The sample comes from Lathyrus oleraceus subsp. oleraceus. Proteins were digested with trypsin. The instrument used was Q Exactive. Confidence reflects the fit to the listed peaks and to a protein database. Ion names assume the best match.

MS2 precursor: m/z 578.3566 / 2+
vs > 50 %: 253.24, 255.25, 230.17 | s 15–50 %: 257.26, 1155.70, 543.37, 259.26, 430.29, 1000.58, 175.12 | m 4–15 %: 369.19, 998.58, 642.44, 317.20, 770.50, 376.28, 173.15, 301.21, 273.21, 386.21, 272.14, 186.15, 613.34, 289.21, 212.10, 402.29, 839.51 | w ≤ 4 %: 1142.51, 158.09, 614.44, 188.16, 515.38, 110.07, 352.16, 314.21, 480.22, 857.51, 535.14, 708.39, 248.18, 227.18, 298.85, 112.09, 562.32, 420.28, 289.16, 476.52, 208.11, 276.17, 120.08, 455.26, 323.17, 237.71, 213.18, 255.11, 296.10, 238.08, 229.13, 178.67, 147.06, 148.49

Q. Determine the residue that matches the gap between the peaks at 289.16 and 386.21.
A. A difference of 97.05 is observed; it matches proline (P), residue mass 97.05.

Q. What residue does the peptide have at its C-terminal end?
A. That is arginine (R).

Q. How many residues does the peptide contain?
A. Residues: 8.

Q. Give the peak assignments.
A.
112.09 → Imm-R-NH3
158.09 → y1-NH3
175.12 → y1
230.17 → cleaved tag
272.14 → y2-NH3
289.16 → y2
289.21 → a1
317.20 → b1
369.19 → y3-NH3
386.21 → y3
402.29 → a2
430.29 → b2
515.38 → a3
543.37 → b3
613.34 → y5
614.44 → a4
642.44 → b4
770.50 → b5
839.51 → y7
1155.70 → p

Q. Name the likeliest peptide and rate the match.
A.
1) [+229.1629]-SLIVQPNR (prob. 0.99)

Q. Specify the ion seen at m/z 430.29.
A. m/z 430.29 represents b2, namely the first 2 residues (SL), charge 1+.

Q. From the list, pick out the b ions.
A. b1, b2, b3, b4 and b5.

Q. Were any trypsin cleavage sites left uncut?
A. It has none.

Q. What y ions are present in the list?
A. y1, y2, y3, y5 and y7.